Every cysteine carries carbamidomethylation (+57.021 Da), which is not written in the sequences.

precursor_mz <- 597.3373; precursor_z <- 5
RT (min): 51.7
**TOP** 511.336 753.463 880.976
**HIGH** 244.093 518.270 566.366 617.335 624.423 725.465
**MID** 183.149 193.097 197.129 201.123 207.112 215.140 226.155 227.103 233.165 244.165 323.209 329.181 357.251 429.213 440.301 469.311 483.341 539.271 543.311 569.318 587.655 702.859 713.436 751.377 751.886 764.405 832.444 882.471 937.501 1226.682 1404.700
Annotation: y3 +PIK 357.251, y5 +GE 543.311, y10 1226.682, y14²⁺ 832.444, y15²⁺ +P 880.976, y15³⁺ 587.655, y16²⁺ +L 937.501, b4 440.301, b5 +A 511.336, b6 +L 624.423, b7 +E 753.463, a5 483.341, a7 725.465, int(EP) 227.103, int(GAD) 244.093
Top candidate: RIAVALEIGADLPSNHVIDRWLGEPIK
Probability correct: 90%
Chemical formula: C135H220N38O38
Calculated mass: 2981.6451 Da
Error: +1.7 ppm
Protein match: Protein arginine N-methyltransferase 5 (PRMT5, O14744)
Protein positions: 201-227

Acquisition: Organism: Homo sapiens. The study asks which proteins interact with endogenous CDIN1, a protein mutated in congenital dyserythropoietic anaemia type I, in an erythroid cell line. It also characterises the CDIN1–Codanin-1 complex as an RNA nuclease. Affinity purification mass spectrometry used HUDEP-2 cells with endogenously 3xFLAG-tagged CDIN1, compared against untagged wild-type cells. Experimental condition: strain: HUDEP-2. The enzyme used for digestion was trypsin. Fragmentation: HCD; instrument: Q Exactive.